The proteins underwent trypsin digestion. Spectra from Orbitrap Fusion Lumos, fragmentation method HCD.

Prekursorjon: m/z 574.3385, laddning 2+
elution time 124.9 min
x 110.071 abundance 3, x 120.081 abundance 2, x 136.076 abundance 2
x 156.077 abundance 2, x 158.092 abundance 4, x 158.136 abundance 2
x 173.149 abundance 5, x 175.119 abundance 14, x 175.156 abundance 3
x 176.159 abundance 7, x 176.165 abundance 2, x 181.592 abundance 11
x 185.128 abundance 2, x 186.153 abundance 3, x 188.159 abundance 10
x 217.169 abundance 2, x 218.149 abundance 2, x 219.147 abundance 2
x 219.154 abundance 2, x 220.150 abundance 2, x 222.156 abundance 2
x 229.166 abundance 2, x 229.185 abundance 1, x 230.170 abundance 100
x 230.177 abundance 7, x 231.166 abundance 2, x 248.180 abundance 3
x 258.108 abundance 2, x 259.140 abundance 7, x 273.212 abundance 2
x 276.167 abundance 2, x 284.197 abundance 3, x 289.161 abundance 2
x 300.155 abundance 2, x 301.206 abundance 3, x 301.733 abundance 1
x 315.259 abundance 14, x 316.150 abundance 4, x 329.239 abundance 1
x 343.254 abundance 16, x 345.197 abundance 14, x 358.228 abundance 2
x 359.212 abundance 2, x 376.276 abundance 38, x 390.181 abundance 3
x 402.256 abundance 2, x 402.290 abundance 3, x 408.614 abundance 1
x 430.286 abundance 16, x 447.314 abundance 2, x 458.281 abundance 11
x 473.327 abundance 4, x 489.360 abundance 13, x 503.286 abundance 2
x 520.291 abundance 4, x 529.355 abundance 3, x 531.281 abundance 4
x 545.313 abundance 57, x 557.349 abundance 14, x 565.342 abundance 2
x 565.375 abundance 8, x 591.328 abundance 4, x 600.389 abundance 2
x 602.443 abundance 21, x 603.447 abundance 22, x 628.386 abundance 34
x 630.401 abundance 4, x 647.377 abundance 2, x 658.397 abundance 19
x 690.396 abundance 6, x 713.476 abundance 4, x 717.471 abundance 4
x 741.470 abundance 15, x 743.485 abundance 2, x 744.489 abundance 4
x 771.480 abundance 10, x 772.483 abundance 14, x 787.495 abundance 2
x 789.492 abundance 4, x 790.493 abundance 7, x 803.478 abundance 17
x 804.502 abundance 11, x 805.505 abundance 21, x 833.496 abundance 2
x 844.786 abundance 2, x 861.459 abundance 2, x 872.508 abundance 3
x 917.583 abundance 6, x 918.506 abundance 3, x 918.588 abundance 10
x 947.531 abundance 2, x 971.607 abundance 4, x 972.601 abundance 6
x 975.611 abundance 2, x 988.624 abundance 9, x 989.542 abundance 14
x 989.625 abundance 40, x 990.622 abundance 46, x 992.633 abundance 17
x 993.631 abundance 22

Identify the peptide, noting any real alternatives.
[TMT6plex]-DIVALMTR 0.99

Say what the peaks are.
230.170 intact tag | 628.386 b4 | 803.478 y7 | 430.286 a2 | 741.470 b5 | 175.119 y1 | 557.349 b3 | 345.197 b1 | 458.281 b2 | 259.140 y2-NH3 | 690.396 y6 | 520.291 y4 | 158.092 y1-NH3 | 591.328 y5 | 713.476 a5 | 390.181 y3-NH3 | 872.508 b6 | 529.355 a3 | 600.389 a4 | 276.167 y2

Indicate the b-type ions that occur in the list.
b1, b2, b3, b4, b5 and b6.

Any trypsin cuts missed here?
Missed cleavages: none.

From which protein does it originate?
DNA topoisomerase 2 (TOP2B, A0A4X1UIY2), residues 259 to 266 (shared; other genes: 6).